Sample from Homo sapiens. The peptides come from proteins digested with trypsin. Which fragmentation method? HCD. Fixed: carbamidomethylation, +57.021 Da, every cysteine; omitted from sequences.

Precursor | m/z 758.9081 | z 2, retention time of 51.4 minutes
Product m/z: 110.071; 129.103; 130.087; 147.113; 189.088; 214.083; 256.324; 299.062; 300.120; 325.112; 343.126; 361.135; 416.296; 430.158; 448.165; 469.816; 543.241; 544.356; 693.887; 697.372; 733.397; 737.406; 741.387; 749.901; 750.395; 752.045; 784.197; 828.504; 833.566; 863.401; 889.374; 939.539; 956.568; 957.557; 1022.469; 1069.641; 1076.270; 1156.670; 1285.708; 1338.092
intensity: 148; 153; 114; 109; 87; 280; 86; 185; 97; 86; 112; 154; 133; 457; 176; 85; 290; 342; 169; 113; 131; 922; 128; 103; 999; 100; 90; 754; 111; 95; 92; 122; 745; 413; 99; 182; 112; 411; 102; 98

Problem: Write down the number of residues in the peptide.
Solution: 13 residues long.

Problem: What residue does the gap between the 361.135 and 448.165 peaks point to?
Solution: Subtraction gives 87.030, which matches the residue mass of serine (S) (87.032).

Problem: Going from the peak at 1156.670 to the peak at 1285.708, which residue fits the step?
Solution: The observed gap, 129.038, agrees with the residue mass of glutamate (E), 129.043.

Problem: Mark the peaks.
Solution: y1 at 147.113; y3 at 416.296; y4 at 544.356; y7 at 828.504; y8 at 956.568; y9 at 1069.641; y10 at 1156.670; y11 at 1285.708; y12++ at 693.887; b3 at 361.135; b4 at 448.165; y1-H2O at 129.103; y1-NH3 at 130.087; y8-NH3 at 939.539; b2-H2O at 214.083; b3-H2O at 343.126; b4-H2O at 430.158; b5-H2O at 543.241; p-H2O++ at 749.901; p-NH3++ at 750.395

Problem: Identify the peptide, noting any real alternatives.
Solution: [Carbamyl]-STESLQANVQRLK (confidence 99%)

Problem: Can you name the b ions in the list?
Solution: b3 and b4.

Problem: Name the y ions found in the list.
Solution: y1, y3, y4, y7, y8, y9, y10, y11 and y12.